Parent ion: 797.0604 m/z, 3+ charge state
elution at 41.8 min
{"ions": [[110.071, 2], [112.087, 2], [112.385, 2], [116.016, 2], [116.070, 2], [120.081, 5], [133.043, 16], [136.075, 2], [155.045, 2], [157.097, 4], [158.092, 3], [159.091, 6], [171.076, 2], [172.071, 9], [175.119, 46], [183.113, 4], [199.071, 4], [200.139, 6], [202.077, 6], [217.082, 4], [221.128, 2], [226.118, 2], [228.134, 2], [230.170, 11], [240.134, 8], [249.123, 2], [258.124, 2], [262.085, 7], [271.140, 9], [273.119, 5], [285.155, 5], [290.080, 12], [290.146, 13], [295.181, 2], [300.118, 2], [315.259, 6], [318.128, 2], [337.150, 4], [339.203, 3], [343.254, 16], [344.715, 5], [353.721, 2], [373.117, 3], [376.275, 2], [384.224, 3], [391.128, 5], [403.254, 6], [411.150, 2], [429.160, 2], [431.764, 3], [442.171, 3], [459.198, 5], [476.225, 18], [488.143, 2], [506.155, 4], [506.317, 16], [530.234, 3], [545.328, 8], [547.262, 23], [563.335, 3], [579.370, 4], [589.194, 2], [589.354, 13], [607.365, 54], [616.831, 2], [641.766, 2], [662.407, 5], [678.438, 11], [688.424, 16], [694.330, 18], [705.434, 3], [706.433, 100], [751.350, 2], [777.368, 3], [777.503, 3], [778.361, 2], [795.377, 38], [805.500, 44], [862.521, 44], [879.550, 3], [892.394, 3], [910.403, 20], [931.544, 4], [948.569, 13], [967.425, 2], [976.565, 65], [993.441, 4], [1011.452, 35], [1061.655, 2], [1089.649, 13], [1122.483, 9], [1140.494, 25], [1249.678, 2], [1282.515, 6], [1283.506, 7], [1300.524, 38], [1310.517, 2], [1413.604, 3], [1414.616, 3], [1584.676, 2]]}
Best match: [TMT6plex]-IYTVVGNIC[Carbamidomethyl]ETDTFAWDR (confidence 0.99)
Mods: a TMT 6/10/11-plex tag on the N-terminus and carbamidomethylation on C9
Theoretical neutral mass: 2388.1623 Da
Precursor mass error: -1.2 ppm
Backbone bonds with an ion: 17 of 17
Measured neutral mass: 2388.159 Da
Fragment ions:
112.087 imm R-NH3
120.081 imm F
133.043 imm C(cam)
136.075 imm Y
157.097 internal VG
158.092 y1-NH3
159.091 imm W
172.071 internal GN
175.119 y1
199.071 internal TD-H2O
200.139 internal NI-CO
217.082 internal TD
221.128 internal TF-CO
228.134 internal NI
230.170 tag ion
249.123 internal TF
258.124 internal AW
262.085 internal C[Carbamidomethyl]E-CO
271.140 internal VGN
273.119 y2-NH3
285.155 internal GNI
290.080 internal C[Carbamidomethyl]E
290.146 y2
300.118 internal TDT-H2O
315.259 a1
318.128 internal TDT
343.254 b1
373.117 internal C[Carbamidomethyl]ET-H2O
384.224 internal VGNI
391.128 internal C[Carbamidomethyl]ET
459.198 y3-NH3
476.225 y3
506.155 internal C[Carbamidomethyl]ETD
506.317 b2
530.234 y4-NH3
547.262 y4
579.370 a3
589.354 b3-H2O
607.365 b3
641.766 y10-H2O++
678.438 a4
688.424 b4-H2O
694.330 y5
706.433 b4
777.368 y6-H2O
777.503 a5
795.377 y6
805.500 b5
862.521 b6
892.394 y7-H2O
910.403 y7
948.569 a7
976.565 b7
993.441 y8-H2O
1011.452 y8
1061.655 a8
1089.649 b8
1122.483 y9-H2O
1140.494 y9
1249.678 b9
1282.515 y10-H2O
1283.506 y10-NH3
1300.524 y10
1413.604 y11
1414.616 y11 isotope
1584.676 y13

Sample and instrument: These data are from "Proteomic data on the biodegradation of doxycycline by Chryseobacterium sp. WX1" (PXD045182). organism=Chryseobacterium sp. P567. Experimental condition: strain: WX1; material: cells; time: 24 h; medium: doxycycline degradation medium. Digestion of the proteins employed trypsin. The measurements used Orbitrap Exploris 480 as the mass spectrometer and HCD for fragmentation.